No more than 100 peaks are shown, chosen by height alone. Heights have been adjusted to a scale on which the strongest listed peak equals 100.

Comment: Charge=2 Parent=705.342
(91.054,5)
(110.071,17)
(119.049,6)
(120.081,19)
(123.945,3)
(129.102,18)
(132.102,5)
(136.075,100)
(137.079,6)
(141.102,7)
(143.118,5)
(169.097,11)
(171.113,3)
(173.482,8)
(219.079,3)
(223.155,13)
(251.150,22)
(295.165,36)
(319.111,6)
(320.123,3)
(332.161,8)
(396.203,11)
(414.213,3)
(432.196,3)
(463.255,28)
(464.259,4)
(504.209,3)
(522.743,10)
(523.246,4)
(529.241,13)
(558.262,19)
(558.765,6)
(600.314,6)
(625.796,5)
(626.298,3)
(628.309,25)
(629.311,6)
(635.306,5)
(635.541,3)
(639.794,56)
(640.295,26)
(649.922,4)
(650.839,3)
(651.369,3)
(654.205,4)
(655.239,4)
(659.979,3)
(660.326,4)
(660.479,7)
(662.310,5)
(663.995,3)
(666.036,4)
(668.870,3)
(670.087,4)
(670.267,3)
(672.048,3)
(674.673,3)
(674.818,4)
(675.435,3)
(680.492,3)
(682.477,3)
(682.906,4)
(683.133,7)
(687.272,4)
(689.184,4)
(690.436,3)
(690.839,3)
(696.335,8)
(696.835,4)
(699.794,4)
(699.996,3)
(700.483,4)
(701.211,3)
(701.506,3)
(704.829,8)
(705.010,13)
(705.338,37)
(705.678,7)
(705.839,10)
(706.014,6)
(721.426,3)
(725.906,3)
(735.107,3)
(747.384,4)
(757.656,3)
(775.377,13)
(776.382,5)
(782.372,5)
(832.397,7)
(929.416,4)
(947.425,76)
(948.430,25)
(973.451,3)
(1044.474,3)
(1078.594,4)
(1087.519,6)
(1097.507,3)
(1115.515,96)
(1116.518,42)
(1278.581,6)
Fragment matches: 132.102 y(1), 295.165 y(2), 463.255 y(4), 635.306 y(6), 782.372 y(7), 251.150 b(2), 414.213 b(3), 529.241 b(4), 628.309 b(5), 775.377 b(6), 832.397 b(7), 947.425 b(8), 1044.474 b(9), 522.743 b(9)++, 1115.515 b(10), 558.262 b(10)++, 1278.581 b(11), 639.794 b(11)++, 396.203 b(3)-H2O, 929.416 b(8)-H2O, 1097.507 b(10)-H2O, 223.155 a(2), 600.314 a(5), 747.384 a(6), 1087.519 a(10), 696.335 precursor-H2O++, 705.338 precursor++, 141.102 PA-CO internal, 169.097 PA internal, 320.123 FGD internal, 332.161 PAY internal, 110.071 immonium H, 120.081 immonium F, 136.075 immonium Y, 137.079 immonium Y M+1, 464.259 y(4) M+1, 523.246 b(9)++ M+1, 558.765 b(10)++ M+1, 629.311 b(5) M+1, 640.295 b(11)++ M+1, 696.835 precursor-H2O++ M+1, 705.839 precursor++ M+1, 776.382 b(6) M+1, 948.430 b(8) M+1, 1116.518 b(10) M+1
Interpretation: HLYDVFGDPAYL
Confidence: 99%
PTMs: none
Formula: C68H92N14O19
Cleavages seen: 10 of 11
Neutral mass: 1408.669 Da

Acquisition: Sample species: Homo sapiens. Sample details: run type: fraction series; strain: SK-N-MC expressing HLA-A*02:01; material: cells; health: Ewing sarcoma; treatment: interferon gamma; dose: 100 IU/mL; time: 24 h; extract: HLA class I peptides (bb7.2 immunoprecipitation); fraction: 4. The spectra come from peptides that were not subjected to protease digestion. Acquisition details: instrument Orbitrap Fusion, fragmentation HCD.